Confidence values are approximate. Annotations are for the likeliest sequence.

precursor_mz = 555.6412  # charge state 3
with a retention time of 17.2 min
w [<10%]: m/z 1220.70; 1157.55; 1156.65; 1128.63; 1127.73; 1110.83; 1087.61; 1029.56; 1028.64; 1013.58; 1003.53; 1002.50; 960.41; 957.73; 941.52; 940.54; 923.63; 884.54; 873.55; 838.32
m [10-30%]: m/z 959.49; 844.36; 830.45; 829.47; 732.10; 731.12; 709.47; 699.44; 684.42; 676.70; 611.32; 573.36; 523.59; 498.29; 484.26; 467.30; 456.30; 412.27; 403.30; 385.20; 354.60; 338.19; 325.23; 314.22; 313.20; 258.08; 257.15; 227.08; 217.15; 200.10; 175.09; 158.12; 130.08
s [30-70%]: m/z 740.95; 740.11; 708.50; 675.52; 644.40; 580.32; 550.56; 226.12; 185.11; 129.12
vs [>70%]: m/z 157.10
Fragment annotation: y3 at 403.30, y5 at 573.36, y6 at 644.40, y8 at 829.47, y10 at 1028.64, y11 at 1127.73, b2 at 185.11, b3 at 313.20, b7 at 708.50, y1-H2O at 129.12, y2-H2O at 257.15, y3-H2O at 385.20, y4-H2O at 484.26, y9-NH3 at 940.54, b10-H2O at 1003.53, a2 at 157.10, y8 isotope at 830.45
Peptide matches:
- AIQPQVAQGQAAVQQK (99%)
Mods: none | Matched intensity: 35% | Residues whose order the peaks leave open: A1-I2, P4-Q5, G9-Q10, A12-V13, Q14-K16

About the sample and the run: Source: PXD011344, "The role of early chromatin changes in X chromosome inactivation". This one is from Mus musculus. The peptides come from proteins digested with trypsin. Instrument: Orbitrap Fusion (fragmentation by HCD). The fragment scans are low resolution (about ±0.5 m/z).